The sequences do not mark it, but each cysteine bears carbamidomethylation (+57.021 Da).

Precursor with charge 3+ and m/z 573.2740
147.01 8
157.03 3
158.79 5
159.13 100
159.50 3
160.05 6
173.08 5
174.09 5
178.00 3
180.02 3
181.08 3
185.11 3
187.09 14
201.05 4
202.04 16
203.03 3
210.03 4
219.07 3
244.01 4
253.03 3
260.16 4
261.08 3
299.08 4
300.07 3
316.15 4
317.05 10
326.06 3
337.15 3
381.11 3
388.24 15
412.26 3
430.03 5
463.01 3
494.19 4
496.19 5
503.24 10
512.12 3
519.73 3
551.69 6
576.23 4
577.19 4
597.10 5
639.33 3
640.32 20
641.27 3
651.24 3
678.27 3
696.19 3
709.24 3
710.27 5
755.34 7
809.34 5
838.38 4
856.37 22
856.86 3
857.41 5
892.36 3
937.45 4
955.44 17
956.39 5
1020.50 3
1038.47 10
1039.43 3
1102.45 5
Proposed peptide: SVNSDLM(+15.99)VTDHN(+0.98)GAIK [very likely]
Calculated mass: 1716.7989 Da
Matched intensity: 55%
Precursor neutral mass: 1716.800 Da
Order taken from the database: S1-V2, N3-L6, G13-A14
Assigned peaks: y1 147.01; a2 159.13; b2 187.09; y2 260.16; y4 388.24; y5 503.24; y10(2+) 551.69; y6 640.32; y6 isotope 641.27; y7 755.34; y8-H2O 838.38; y8 856.37; y9-H2O 937.45; y9 955.44; y9 isotope 956.39; y10 1102.45

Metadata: Proteins were cut into peptides with trypsin. The experiment used HCD for fragmentation. Fragment masses are of low resolution, good to about 0.5 m/z.